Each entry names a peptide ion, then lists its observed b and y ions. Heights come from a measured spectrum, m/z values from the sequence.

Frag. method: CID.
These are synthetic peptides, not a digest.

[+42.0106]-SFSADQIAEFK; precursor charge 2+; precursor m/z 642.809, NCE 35
  mass 277.118 intensity 5 id b2
  mass 294.181 intensity 51 id y2
  mass 304.176 intensity 1 id y5++
  mass 364.150 intensity 10 id b3
  mass 368.205 intensity 1 id y6++
  mass 423.224 intensity 83 id y3
  mass 425.719 intensity 3 id y7++
  mass 435.187 intensity 14 id b4
  mass 461.237 intensity 4 id y8++
  mass 494.261 intensity 45 id y4
  mass 504.753 intensity 5 id y9++
  mass 550.214 intensity 11 id b5
  mass 578.288 intensity 48 id y10++
  mass 607.345 intensity 26 id y5
  mass 678.273 intensity 9 id b6
  mass 735.404 intensity 15 id y6
  mass 791.357 intensity 58 id b7
  mass 850.430 intensity 57 id y7
  mass 862.394 intensity 100 id b8
  mass 921.468 intensity 23 id y8
  mass 991.437 intensity 48 id b9
  mass 1008.500 intensity 16 id y9
  mass 1138.505 intensity 25 id b10
  mass 1155.568 intensity 1 id y10

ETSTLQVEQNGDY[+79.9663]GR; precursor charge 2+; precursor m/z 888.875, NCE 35
  mass 419.177 intensity 1 id b4
  mass 475.170 intensity 10 id y3
  mass 532.261 intensity 5 id b5
  mass 590.197 intensity 7 id y4
  mass 623.248 intensity 3 id y10++
  mass 647.219 intensity 28 id y5
  mass 660.320 intensity 6 id b6
  mass 679.790 intensity 9 id y11++
  mass 730.314 intensity 7 id y12++
  mass 759.388 intensity 14 id b7
  mass 761.261 intensity 38 id y6
  mass 773.830 intensity 17 id y13++
  mass 824.354 intensity 100 id y14++
  mass 1016.490 intensity 7 id b9
  mass 1018.363 intensity 60 id y8
  mass 1117.431 intensity 63 id y9
  mass 1130.532 intensity 8 id b10
  mass 1187.554 intensity 2 id b11
  mass 1245.490 intensity 14 id y10
  mass 1302.581 intensity 4 id b12
  mass 1358.574 intensity 9 id y11
  mass 1459.621 intensity 2 id y12
  mass 1545.610 intensity 3 id b13
  mass 1546.653 intensity 1 id y13

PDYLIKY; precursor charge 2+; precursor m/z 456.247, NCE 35
  mass 182.081 intensity 80 id y1
  mass 213.087 intensity 46 id b2
  mass 268.676 intensity 1 id y4++
  mass 310.176 intensity 65 id y2
  mass 350.207 intensity 2 id y5++
  mass 365.710 intensity 16 id b6++
  mass 376.150 intensity 42 id b3
  mass 407.721 intensity 2 id y6++
  mass 423.260 intensity 44 id y3
  mass 489.234 intensity 69 id b4
  mass 536.344 intensity 30 id y4
  mass 602.318 intensity 100 id b5
  mass 699.408 intensity 85 id y5
  mass 730.413 intensity 61 id b6
  mass 814.435 intensity 34 id y6

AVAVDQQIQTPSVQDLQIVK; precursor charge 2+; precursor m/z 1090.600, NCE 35
  mass 359.265 intensity 2 id y3
  mass 487.324 intensity 3 id y4
  mass 584.304 intensity 2 id b6
  mass 600.408 intensity 3 id y5
  mass 712.362 intensity 9 id b7
  mass 715.435 intensity 6 id y6
  mass 825.446 intensity 19 id b8
  mass 843.493 intensity 12 id y7
  mass 862.981 intensity 2 id y15++
  mass 920.494 intensity 2 id y16++
  mass 942.562 intensity 4 id y8
  mass 953.505 intensity 18 id b9
  mass 970.028 intensity 2 id y17++
  mass 1005.547 intensity 3 id y18++
  mass 1029.594 intensity 5 id y9
  mass 1054.553 intensity 45 id b10
  mass 1126.647 intensity 100 id y10
  mass 1227.694 intensity 44 id y11
  mass 1337.706 intensity 11 id b13
  mass 1355.753 intensity 26 id y12
  mass 1465.765 intensity 3 id b14
  mass 1468.837 intensity 16 id y13
  mass 1580.792 intensity 2 id b15
  mass 1596.896 intensity 4 id y14
  mass 1693.875 intensity 3 id b16
  mass 1724.954 intensity 1 id y15
  mass 1821.934 intensity 3 id b17
  mass 1839.981 intensity 3 id y16
  mass 1935.018 intensity 3 id b18

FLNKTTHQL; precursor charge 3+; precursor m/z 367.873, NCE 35
  mass 132.102 intensity 7 id y1
  mass 249.637 intensity 1 id y4++
  mass 252.152 intensity 1 id b4++
  mass 260.160 intensity 6 id y2
  mass 261.160 intensity 18 id b2
  mass 300.161 intensity 7 id y5++
  mass 302.676 intensity 6 id b5++
  mass 353.200 intensity 58 id b6++
  mass 375.203 intensity 3 id b3
  mass 397.219 intensity 3 id y3
  mass 421.230 intensity 100 id y7++
  mass 421.730 intensity 51 id b7++
  mass 477.772 intensity 66 id y8++
  mass 485.759 intensity 61 id b8++
  mass 498.267 intensity 7 id y4
  mass 503.298 intensity 4 id b4
  mass 599.315 intensity 5 id y5
  mass 604.345 intensity 2 id b5

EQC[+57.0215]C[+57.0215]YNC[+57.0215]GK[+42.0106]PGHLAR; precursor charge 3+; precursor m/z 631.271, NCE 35
  mass 246.156 intensity 2 id y2
  mass 248.653 intensity 4 id y4++
  mass 258.108 intensity 2 id b2
  mass 277.164 intensity 2 id y5++
  mass 325.690 intensity 80 id y6++
  mass 359.240 intensity 5 id y3
  mass 410.743 intensity 7 id y7++
  mass 418.139 intensity 2 id b3
  mass 439.254 intensity 18 id y8++
  mass 496.299 intensity 3 id y4
  mass 519.269 intensity 33 id y9++
  mass 553.320 intensity 4 id y5
  mass 576.291 intensity 100 id y10++
  mass 578.170 intensity 2 id b4
  mass 621.720 intensity 5 id b9++
  mass 650.373 intensity 25 id y6
  mass 657.822 intensity 60 id y11++
  mass 737.838 intensity 63 id y12++
  mass 817.853 intensity 92 id y13++
  mass 820.479 intensity 2 id y7
  mass 877.500 intensity 1 id y8
  mass 1072.328 intensity 1 id b8